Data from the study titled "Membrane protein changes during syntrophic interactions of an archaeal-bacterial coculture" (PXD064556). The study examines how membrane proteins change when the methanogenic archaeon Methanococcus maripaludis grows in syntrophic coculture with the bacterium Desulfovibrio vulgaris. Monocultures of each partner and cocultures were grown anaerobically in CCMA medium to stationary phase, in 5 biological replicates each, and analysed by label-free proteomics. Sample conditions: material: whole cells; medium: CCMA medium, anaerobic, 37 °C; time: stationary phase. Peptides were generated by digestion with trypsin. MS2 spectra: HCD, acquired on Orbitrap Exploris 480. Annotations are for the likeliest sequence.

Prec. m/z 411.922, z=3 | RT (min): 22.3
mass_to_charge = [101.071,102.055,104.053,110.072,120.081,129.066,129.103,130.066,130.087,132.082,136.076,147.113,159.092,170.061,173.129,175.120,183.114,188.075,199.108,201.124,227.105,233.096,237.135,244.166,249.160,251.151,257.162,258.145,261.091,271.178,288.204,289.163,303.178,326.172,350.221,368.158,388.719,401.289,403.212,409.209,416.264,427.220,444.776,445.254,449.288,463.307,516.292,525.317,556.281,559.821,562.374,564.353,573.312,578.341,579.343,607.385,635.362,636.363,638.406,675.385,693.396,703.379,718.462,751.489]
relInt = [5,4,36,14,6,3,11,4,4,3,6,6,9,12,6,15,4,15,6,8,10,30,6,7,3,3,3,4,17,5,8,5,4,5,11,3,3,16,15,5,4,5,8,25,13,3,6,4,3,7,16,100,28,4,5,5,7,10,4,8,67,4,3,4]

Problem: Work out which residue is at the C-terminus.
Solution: R, arginine.

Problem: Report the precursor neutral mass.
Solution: Neutral mass: 1232.744 Da; formula: (m/z − 1.00728) × 3.

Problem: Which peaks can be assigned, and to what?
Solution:
175.120 → y1 +R
289.163 → y2 +N
445.254 → y4 +GV
516.292 → y5 +A
573.312 → y6 +G
237.135 → b2 +VH
350.221 → b3 +L
449.288 → b4 +V
562.374 → b5 +L
718.462 → b7 +VG
556.281 → y6-NH3
463.307 → internal HLVL
110.072 → imm. H

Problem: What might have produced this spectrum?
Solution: VHLVLVGAGVNR, probability 99%
Likely co-fragmented peptide: PEVTVTEHLLLHQK (4+, m/z 411.74): y1 147.113, b2 227.105, b3 326.172, b4 427.220, y4 525.317, y6 751.489